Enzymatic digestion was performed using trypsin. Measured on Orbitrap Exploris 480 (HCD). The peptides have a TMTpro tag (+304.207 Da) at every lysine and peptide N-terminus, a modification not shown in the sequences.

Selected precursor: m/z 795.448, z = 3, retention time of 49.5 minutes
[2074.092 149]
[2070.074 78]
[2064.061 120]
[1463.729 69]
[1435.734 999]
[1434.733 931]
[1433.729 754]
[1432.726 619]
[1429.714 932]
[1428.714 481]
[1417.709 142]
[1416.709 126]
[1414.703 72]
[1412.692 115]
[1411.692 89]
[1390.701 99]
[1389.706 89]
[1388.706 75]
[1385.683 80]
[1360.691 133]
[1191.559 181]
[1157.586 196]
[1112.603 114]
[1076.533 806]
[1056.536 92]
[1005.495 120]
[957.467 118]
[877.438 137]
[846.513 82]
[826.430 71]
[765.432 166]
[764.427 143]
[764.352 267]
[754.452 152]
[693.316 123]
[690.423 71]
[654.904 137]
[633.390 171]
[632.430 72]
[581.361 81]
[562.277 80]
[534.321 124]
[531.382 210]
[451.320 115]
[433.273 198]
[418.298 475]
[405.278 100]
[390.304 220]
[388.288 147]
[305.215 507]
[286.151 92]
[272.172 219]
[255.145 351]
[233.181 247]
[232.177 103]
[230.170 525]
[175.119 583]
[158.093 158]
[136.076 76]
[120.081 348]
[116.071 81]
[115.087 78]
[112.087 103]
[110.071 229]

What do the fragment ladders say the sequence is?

The 3+ precursor ion, m/z 795.448, has neutral mass 2383.322 Da.

Here is the y series, read from the C-terminus and starting from water plus a proton (19.018):
y1 175.119: +156.101 = R
y(n) 562.277: +387.158 = an open gap
y(n) 693.316: +131.039 = M
y(n) 764.352: +71.036 = A
y(n) 877.438: +113.086 = L/I
y(n) 1005.495: +128.057 = Q
y(n) 1076.533: +71.038 = A
y(n) 1191.559: +115.026 = D
Subtracting the last y ion from MH+: 1192.77 = an open gap

The b series goes from the N-terminus, and its starting value is a proton (1.007):
b1 418.298: +417.291 = L/I with the terminal +304.21
b2 531.382: +113.084 = L/I
b3 632.430: +101.048 = T

Across the two ladders, b 632.430 to the complement of y 1191.559: 561.35 = maybe E + K(+304.21); order not shown

So far the sequence reads LLT[561.35 Da]DAQLAM[387.158 Da]R, with masses in place of the unread parts. L is written for L/I.

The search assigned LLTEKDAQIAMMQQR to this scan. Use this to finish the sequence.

EK(+304.21) accounts for the 561.35 gap (calc. 561.345).
MQQ accounts for the 387.158 gap (calc. 387.158).
Its calculated mass is 2383.321 Da, and the precursor gives 2383.322.

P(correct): 0.99
Peak assignments: 175.119: y1; 562.277: y4; 693.316: y5; 764.352: y6; 877.438: y7; 1005.495: y8; 1076.533: y9; 1191.559: y10; 418.298: b1; 531.382: b2; 632.430: b3; 654.904: b6(2+); 690.423: b7(2+); 754.452: b8(2+); 846.513: b10(2+); 158.093: y1-NH3; 286.151: y2-NH3; 390.304: a1; 112.087: Imm-R-NH3; 305.215: whole tag